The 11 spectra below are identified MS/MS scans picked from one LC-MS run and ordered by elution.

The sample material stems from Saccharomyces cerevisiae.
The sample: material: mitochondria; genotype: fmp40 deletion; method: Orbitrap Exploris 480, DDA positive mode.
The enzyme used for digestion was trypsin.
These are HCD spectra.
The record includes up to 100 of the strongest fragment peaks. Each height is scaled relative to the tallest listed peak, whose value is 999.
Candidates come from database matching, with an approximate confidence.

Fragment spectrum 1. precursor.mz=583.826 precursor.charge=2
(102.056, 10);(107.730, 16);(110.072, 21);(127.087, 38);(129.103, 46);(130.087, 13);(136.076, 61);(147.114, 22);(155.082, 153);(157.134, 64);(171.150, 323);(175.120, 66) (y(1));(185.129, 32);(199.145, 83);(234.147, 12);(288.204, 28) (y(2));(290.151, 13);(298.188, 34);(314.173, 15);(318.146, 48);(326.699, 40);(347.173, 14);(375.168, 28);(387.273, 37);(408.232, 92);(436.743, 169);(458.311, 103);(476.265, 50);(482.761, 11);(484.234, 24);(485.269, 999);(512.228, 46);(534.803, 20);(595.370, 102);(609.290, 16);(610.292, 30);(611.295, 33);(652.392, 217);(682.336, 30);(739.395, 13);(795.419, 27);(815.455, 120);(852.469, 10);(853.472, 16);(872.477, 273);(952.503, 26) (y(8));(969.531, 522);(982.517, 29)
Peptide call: TLTLSDFTLR [90%]
Mods: none
Monoisotopic mass: 1165.6343 Da
Explained intensity: 3%
Backbone bonds with an ion: 3 of 9
Protein: ASTRA-associated protein 1 (ASA1, Q06822)
Order taken from the database: T1-L2, T3-T8

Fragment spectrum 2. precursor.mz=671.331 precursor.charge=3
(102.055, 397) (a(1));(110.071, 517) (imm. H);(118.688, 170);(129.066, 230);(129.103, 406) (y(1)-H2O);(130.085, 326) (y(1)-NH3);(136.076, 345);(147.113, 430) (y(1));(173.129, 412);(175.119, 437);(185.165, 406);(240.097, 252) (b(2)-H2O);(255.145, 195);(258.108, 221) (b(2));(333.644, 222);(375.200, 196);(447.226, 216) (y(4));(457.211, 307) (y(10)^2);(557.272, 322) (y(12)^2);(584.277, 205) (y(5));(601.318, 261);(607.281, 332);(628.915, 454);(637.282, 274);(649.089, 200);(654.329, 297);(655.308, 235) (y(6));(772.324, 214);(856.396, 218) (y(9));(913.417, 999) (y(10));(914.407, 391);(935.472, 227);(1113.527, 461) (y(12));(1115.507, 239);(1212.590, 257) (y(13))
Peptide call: EQNSEIVVSIGGGSAHDNAK [90%]
Mods: none
Monoisotopic mass: 2010.9607 Da
Explained intensity: 51%
Backbone bonds with an ion: 9 of 19
Protein: Alcohol dehydrogenase 4 (ADH4, P10127)
Order taken from the database: E1-Q2, N3-V7, S9-I10, G12-S14, D17-A19

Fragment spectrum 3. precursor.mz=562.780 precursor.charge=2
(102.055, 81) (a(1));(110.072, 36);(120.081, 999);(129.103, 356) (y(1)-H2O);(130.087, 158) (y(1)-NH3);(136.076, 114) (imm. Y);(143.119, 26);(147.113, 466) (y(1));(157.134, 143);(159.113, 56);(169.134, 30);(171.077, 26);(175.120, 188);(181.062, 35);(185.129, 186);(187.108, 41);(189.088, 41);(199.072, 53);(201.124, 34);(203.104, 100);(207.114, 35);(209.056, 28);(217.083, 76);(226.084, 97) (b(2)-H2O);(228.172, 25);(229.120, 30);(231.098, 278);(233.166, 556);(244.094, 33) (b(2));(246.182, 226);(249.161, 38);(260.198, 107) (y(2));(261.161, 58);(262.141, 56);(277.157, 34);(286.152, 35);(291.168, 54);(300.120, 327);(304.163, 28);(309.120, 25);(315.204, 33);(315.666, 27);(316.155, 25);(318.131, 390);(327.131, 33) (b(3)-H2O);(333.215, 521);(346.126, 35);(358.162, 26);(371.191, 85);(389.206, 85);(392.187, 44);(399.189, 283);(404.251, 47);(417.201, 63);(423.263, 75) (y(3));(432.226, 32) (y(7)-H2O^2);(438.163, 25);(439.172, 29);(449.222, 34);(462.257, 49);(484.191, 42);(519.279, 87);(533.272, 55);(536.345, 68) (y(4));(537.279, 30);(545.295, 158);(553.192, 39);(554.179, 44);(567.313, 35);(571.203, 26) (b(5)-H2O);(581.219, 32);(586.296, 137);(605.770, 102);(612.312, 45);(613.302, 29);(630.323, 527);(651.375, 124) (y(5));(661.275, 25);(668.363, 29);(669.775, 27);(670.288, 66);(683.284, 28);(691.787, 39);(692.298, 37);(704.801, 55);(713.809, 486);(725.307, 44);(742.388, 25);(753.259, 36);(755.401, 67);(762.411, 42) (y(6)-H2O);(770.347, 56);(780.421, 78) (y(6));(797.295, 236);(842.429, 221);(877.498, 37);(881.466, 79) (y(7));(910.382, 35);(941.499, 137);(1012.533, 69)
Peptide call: ENTEDLYIK [90%]
Mods: none
Monoisotopic mass: 1123.5397 Da
Explained intensity: 18%
Backbone bonds with an ion: 7 of 8
Protein: Homoisocitrate dehydrogenase, mitochondrial (LYS12, P40495)
Order taken from the database: E1-N2

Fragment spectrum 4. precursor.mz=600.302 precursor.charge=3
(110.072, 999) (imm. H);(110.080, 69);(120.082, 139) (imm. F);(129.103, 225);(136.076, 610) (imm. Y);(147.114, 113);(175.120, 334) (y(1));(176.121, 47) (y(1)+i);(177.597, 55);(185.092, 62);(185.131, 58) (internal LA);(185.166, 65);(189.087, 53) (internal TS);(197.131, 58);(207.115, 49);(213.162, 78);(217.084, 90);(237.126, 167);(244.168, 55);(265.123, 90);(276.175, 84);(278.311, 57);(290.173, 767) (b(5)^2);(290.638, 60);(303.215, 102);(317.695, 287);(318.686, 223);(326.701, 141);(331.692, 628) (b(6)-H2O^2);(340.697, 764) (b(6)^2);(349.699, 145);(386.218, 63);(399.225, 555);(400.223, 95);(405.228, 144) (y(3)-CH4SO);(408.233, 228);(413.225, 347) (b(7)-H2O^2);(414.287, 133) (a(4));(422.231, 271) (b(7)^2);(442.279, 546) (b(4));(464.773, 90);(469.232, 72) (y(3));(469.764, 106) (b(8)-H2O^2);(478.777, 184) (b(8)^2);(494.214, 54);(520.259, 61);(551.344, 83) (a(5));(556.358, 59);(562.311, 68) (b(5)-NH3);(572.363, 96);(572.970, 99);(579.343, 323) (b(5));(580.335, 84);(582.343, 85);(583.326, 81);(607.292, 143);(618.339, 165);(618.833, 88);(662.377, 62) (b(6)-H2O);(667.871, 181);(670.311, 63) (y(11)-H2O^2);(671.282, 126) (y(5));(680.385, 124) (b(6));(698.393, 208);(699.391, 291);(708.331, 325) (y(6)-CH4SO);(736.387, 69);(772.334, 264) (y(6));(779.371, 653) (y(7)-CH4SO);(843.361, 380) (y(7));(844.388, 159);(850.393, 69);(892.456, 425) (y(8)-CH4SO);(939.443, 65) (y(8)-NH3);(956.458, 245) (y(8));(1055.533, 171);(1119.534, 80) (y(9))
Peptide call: RATIHTYLATSDM[+15.9949]FR [99%]
Mods: oxidation on M13
Monoisotopic mass: 1797.8832 Da
Explained intensity: 63%
Backbone bonds with an ion: 9 of 14
Protein: 2-isopropylmalate synthase 2, mitochondrial (LEU9, Q12166)
Order taken from the database: R1-I4, S11-D12, M13-F14

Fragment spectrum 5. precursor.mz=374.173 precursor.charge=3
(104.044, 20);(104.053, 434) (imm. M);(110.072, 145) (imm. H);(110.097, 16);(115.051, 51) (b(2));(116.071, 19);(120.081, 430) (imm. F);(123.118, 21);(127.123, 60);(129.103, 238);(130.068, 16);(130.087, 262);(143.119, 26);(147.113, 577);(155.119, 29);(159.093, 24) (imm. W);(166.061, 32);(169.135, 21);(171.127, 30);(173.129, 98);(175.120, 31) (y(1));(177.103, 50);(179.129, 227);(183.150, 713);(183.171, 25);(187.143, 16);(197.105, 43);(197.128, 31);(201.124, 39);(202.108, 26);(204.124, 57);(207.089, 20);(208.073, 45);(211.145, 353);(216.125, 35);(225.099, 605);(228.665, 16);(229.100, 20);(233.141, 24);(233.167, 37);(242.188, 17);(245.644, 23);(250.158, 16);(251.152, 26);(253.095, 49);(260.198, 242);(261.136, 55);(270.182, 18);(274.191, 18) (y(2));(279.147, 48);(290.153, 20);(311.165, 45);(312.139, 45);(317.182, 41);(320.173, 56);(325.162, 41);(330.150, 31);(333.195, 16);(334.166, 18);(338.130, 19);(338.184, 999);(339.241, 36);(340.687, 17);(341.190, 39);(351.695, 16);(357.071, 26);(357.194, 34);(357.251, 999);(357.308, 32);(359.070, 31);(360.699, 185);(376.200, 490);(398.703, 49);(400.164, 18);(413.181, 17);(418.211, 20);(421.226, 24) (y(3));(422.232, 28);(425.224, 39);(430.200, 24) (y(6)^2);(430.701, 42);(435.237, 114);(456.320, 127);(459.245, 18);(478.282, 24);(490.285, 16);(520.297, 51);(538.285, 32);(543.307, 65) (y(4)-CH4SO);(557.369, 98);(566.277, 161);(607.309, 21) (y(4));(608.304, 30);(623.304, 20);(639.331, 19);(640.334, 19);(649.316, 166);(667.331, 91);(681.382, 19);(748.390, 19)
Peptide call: GGFDHWM[+15.9949]VR [90%]
Mods: oxidation on M7
Monoisotopic mass: 1119.4920 Da
Explained intensity: 13%
Backbone bonds with an ion: 6 of 8
Protein: Large ribosomal subunit protein uL16m (MRPL16, P38064)
Order taken from the database: D4-H5

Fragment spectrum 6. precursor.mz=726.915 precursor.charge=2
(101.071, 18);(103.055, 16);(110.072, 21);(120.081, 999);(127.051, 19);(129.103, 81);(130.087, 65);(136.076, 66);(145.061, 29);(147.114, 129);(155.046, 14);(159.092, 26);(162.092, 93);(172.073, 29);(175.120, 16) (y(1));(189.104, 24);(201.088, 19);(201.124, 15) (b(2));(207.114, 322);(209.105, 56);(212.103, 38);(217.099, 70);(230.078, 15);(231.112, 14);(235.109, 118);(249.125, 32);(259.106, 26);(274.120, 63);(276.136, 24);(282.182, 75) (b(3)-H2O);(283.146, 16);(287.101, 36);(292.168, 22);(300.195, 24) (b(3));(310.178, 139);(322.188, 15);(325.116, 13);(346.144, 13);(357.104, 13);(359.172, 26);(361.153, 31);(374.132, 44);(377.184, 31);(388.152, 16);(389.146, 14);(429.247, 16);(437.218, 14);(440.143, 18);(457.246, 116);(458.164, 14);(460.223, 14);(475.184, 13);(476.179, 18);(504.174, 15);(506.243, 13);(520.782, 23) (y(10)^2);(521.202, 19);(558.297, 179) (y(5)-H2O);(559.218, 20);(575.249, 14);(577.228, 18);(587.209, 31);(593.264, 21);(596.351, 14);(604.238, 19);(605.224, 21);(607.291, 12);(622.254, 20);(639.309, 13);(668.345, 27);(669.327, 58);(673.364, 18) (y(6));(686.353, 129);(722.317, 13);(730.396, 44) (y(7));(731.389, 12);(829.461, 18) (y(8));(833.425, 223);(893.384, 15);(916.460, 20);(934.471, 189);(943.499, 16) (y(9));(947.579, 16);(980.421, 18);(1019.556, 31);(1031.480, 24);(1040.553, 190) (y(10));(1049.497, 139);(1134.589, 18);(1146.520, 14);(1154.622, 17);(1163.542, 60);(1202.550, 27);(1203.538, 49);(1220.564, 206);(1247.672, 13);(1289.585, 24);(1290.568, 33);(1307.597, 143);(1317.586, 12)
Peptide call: LSVIPNVGPSSINR [90%]
Mods: none
Monoisotopic mass: 1451.8096 Da
Explained intensity: 11%
Backbone bonds with an ion: 8 of 13
Protein: Required for respiratory growth protein 8, mitochondrial (RRG8, Q06109)
Order taken from the database: L1-S2, P9-N13
Another precursor seems to contribute: FSGNDTFQTFYK/2 at m/z 727.84, with y(1) at 147.114 | b(2) at 235.109 | y(2) at 310.178 | y(3) at 457.246 | b(5) at 521.202 | b(6) at 622.254 | y(5) at 686.353 | y(6) at 833.425 | y(7) at 934.471 | y(8) at 1049.497 | y(9) at 1163.542 | y(10) at 1220.564 | y(11) at 1307.597

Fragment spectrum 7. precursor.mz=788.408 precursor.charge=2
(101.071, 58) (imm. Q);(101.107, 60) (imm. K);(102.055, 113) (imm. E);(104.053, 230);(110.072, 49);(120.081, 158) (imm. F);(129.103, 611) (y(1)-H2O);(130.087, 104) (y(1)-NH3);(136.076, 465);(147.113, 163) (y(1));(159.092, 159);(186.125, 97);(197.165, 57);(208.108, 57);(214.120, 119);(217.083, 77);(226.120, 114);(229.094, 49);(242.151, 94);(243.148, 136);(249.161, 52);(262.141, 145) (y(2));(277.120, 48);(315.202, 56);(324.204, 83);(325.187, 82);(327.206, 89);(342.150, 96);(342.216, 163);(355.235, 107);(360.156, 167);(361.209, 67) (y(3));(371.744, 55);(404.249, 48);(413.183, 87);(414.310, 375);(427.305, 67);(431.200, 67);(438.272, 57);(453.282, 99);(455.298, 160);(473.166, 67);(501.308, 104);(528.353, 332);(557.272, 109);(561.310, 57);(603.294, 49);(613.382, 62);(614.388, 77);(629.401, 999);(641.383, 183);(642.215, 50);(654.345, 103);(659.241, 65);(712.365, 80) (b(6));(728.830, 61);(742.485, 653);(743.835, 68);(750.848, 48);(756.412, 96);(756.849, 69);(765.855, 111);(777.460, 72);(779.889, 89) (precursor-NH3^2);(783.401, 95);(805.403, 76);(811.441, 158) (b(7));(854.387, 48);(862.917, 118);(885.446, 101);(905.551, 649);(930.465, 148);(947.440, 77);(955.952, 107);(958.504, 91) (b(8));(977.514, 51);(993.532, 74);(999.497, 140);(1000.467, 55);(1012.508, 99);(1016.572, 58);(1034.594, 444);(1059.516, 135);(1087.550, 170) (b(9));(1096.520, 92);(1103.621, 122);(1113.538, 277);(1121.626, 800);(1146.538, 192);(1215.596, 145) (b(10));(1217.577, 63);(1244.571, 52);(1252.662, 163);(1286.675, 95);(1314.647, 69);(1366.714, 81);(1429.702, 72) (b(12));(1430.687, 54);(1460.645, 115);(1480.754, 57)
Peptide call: RLSPEEVFEQVDK [90%]
Mods: none
Monoisotopic mass: 1574.7940 Da
Explained intensity: 16%
Backbone bonds with an ion: 7 of 12
Protein: Mitochondrial-processing peptidase subunit beta (MAS1, P10507)
Order taken from the database: R1-E6

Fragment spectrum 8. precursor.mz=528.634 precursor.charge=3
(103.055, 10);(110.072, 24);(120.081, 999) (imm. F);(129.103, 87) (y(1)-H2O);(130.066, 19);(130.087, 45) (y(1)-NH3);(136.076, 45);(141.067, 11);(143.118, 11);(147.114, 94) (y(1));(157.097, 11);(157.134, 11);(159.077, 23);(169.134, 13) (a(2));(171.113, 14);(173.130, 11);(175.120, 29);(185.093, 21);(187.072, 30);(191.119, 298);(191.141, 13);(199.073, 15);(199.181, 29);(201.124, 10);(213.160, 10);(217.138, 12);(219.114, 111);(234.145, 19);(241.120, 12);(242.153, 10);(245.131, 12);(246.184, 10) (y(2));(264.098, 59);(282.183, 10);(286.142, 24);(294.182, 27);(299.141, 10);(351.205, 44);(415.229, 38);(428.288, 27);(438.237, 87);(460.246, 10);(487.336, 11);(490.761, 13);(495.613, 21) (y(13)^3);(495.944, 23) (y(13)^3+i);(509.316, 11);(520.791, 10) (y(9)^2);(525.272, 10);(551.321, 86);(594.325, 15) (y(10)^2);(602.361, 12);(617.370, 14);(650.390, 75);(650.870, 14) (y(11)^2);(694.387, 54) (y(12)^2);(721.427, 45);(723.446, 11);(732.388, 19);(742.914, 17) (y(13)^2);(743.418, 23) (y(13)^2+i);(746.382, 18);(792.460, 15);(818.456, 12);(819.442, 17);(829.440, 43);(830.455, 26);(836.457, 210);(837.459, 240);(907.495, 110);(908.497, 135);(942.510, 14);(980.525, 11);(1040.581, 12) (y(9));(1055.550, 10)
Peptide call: VPSLFPRPLEDSVK [99%]
Mods: none
Monoisotopic mass: 1582.8719 Da
Explained intensity: 38%
Backbone bonds with an ion: 7 of 13
Protein: Cardiolipin-specific deacylase 1, mitochondrial (CLD1, P53264)
Order taken from the database: P6-S12

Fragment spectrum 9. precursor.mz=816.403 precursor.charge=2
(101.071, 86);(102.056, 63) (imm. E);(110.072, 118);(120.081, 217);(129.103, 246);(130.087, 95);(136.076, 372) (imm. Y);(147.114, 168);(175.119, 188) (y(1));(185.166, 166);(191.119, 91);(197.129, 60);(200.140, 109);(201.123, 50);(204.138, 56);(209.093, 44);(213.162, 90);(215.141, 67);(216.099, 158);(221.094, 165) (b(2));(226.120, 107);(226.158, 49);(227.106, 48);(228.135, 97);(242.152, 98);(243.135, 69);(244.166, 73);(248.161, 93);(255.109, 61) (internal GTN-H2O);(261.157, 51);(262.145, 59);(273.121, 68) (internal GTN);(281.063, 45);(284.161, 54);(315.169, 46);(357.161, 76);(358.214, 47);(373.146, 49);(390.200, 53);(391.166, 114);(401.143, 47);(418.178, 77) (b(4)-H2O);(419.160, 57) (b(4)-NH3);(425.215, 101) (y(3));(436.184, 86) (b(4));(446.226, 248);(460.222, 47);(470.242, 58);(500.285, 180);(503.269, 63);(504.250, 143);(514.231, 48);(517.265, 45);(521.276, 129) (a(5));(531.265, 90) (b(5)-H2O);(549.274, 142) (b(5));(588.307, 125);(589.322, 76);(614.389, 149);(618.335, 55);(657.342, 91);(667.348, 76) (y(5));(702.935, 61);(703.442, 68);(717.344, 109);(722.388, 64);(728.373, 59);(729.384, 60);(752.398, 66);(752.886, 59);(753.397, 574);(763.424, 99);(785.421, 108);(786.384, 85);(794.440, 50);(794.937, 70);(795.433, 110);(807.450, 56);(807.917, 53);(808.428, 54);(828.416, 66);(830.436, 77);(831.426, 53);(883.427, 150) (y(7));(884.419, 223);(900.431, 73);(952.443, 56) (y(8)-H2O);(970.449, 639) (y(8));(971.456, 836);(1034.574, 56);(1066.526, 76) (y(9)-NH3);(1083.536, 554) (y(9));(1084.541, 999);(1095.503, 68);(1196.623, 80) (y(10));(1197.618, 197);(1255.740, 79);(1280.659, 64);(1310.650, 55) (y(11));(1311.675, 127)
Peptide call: YGTNIISSELESYR [99%]
Mods: none
Monoisotopic mass: 1630.7839 Da
Explained intensity: 26%
Backbone bonds with an ion: 9 of 13
Protein: ABC1 family protein YPL109C, mitochondrial (YPL109C, Q02981)
Order taken from the database: Y1-G2, S8-E9, L10-E11, S12-Y13

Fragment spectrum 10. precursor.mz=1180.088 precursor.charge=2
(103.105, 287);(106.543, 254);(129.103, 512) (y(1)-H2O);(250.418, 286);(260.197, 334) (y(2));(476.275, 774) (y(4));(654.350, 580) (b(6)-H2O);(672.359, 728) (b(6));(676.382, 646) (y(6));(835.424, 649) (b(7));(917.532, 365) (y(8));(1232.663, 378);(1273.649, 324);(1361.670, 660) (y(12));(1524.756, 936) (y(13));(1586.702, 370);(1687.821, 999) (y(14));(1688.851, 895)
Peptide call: KDDLSIYYEDAEQLSLSELK [90%]
Mods: none
Monoisotopic mass: 2358.1479 Da
Explained intensity: 72%
Backbone bonds with an ion: 7 of 19
Protein: LETM1 domain-containing protein YLH47, mitochondrial (YLH47, Q06493)
Order taken from the database: K1-I6, E9-E12, Q13-L14, S15-L16, S17-E18, L19-K20

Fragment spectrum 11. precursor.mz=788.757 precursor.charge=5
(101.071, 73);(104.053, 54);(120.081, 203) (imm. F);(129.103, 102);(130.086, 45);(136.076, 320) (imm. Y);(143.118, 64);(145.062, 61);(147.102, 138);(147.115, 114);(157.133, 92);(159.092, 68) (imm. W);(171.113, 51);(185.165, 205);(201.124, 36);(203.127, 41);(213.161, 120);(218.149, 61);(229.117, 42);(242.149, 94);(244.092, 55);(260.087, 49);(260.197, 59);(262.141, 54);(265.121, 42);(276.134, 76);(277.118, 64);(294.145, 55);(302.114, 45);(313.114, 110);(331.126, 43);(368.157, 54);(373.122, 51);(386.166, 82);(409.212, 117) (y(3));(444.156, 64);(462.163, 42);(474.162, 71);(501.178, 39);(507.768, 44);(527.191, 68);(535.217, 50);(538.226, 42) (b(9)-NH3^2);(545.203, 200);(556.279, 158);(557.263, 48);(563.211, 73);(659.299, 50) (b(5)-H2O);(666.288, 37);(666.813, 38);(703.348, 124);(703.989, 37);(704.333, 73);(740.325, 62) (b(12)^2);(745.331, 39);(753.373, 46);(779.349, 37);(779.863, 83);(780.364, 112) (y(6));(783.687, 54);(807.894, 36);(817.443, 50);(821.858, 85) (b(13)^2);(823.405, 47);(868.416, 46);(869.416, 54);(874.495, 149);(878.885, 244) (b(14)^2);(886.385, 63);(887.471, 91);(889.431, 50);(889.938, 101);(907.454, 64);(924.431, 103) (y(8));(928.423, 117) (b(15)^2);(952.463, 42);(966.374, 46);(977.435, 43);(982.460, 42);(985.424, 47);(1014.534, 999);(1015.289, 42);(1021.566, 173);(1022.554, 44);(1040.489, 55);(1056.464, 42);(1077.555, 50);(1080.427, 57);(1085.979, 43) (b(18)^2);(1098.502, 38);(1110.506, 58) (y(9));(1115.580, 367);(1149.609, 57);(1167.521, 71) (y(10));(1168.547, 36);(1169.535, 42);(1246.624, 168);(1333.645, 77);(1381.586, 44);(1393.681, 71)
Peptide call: RLEDYNEATHSYYNVVTDFYEYGWGSSFHFSR [90%]
Mods: none
Monoisotopic mass: 3938.7237 Da
Explained intensity: 20%
Backbone bonds with an ion: 10 of 31
Protein: Sterol 24-C-methyltransferase ERG6 (ERG6, P25087)
Order taken from the database: R1-Y12, V16-D18, F19-Y22, G25-S26, S27-H29, F30-R32